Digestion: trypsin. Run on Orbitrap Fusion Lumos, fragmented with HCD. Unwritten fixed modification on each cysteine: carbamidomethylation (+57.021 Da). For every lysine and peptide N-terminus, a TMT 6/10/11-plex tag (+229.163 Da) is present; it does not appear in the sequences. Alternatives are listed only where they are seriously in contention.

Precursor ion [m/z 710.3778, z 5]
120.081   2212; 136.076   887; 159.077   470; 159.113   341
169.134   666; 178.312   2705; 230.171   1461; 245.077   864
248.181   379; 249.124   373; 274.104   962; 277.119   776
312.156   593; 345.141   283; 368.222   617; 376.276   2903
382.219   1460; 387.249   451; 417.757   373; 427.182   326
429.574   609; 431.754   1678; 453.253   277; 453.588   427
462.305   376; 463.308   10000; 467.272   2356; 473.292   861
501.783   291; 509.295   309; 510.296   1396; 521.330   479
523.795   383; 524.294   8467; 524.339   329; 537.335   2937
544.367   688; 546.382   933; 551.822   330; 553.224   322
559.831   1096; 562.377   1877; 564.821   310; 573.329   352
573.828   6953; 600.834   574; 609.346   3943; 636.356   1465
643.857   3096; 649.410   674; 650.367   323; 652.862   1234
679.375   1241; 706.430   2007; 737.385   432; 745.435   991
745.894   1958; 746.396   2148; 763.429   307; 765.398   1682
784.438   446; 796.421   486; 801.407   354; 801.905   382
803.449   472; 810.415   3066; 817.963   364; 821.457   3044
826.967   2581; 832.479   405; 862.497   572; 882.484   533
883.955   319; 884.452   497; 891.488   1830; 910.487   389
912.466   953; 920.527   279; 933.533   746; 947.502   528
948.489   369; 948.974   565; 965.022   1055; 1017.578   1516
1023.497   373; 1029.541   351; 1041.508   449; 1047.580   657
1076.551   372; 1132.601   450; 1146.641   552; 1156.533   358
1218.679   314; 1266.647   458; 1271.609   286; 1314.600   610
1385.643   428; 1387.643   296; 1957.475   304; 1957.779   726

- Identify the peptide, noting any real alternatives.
  GIHPEVANVASADEFEYKDPVDGSVSK
Probability correct: 99%

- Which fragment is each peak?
  * 376.276 = y1
* 463.308 = y2
* 562.377 = y3
* 649.410 = y4
* 706.430 = y5
* 821.457 = y6
* 920.527 = y7
* 1017.578 = y8
* 509.295 = y8^2+
* 1132.601 = y9
* 745.435 = y10^2+
* 826.967 = y11^2+
* 891.488 = y12^2+
* 965.022 = y13^2+
* 1029.541 = y14^2+
* 801.407 = y18^3+
* 537.335 = b3
* 763.429 = b5
* 382.219 = b5^2+
* 862.497 = b6
* 431.754 = b6^2+
* 933.533 = b7
* 467.272 = b7^2+
* 1047.580 = b8
* 524.294 = b8^2+
* 1146.641 = b9
* 573.828 = b9^2+
* 609.346 = b10^2+
* 652.862 = b11^2+
* 745.894 = b13^2+
* 810.415 = b14^2+
* 883.955 = b15^2+
* 544.367 = y3-H2O
* 803.449 = y6-H2O
* 817.963 = y11-H2O^2+
* 882.484 = y12-H2O^2+
* 564.821 = b9-H2O^2+
* 600.834 = b10-NH3^2+
* 643.857 = b11-H2O^2+
* 679.375 = b12-H2O^2+
* 737.385 = b13-NH3^2+
* 801.905 = b14-NH3^2+
* 159.077 = int AS
* 245.077 = int DE
* 249.124 = int EF-CO
* 274.104 = int SAD
* 277.119 = int EF
* 312.156 = int DPV
* 345.141 = int ASAD
* 427.182 = int DPVD
* 473.292 = int KD
* 521.330 = int YK
* 636.356 = int YKD
* 650.367 = int EYK
* 765.398 = int EYKD
* 120.081 = F immonium
* 136.076 = Y immonium
* 230.171 = whole tag
* 746.396 = b13^2+ isotope
* 884.452 = b15^2+ isotope